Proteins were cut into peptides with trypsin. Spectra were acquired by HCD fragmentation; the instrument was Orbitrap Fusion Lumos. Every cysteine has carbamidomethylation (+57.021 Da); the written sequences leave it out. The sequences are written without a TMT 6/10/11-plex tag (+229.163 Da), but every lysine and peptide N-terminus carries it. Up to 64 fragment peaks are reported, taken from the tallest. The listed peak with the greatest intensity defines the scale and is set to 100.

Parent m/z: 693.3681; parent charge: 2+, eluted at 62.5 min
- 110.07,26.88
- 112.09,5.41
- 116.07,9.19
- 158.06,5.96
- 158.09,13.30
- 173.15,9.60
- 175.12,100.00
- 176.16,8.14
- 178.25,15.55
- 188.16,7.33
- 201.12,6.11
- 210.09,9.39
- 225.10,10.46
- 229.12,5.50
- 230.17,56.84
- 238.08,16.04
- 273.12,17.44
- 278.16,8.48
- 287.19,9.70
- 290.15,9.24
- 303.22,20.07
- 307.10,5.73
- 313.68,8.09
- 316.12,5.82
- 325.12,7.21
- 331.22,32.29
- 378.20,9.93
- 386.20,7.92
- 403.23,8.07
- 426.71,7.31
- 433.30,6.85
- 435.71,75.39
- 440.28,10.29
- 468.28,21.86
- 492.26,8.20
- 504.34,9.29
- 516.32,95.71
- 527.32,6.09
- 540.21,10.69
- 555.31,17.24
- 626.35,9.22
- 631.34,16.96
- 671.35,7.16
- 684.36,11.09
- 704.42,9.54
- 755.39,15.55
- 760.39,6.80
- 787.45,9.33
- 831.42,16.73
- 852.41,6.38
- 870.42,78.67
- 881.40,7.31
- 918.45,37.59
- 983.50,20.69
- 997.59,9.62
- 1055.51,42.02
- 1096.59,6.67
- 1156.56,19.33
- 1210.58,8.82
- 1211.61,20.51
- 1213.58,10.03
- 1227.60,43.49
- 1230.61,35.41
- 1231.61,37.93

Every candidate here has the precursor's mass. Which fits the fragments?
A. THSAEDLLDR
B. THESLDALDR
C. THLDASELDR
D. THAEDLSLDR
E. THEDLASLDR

Candidate A, THSAEDLLDR.

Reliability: 0.99
Peak assignments: 175.12: y(1); 516.32: y(4); 870.42: b(6); 435.71: b(6)²⁺; 230.17: intact tag; 1055.51: y(9); 918.45: y(8); 331.22: b(1); 110.07: imm. H; 468.28: b(2); 983.50: b(7); 1211.61: b(9); 303.22: a(1); 273.12: y(2)-NH3; 555.31: b(3); 631.34: y(5); 831.42: y(7); 755.39: b(5); 158.09: y(1)-NH3; 684.36: precursor-H2O²⁺; 225.10: int(HS); 440.28: a(2); 378.20: b(5)²⁺; 290.15: y(2); 626.35: b(4); 492.26: b(7)²⁺; 403.23: y(3); 386.20: y(3)-NH3; 426.71: b(6)-H2O²⁺; 760.39: y(6); 1096.59: b(8); 852.41: b(6)-H2O; 201.12: int(DL-CO); 527.32: a(3); 316.12: int(AED); 229.12: int(DL); 112.09: imm. R-NH3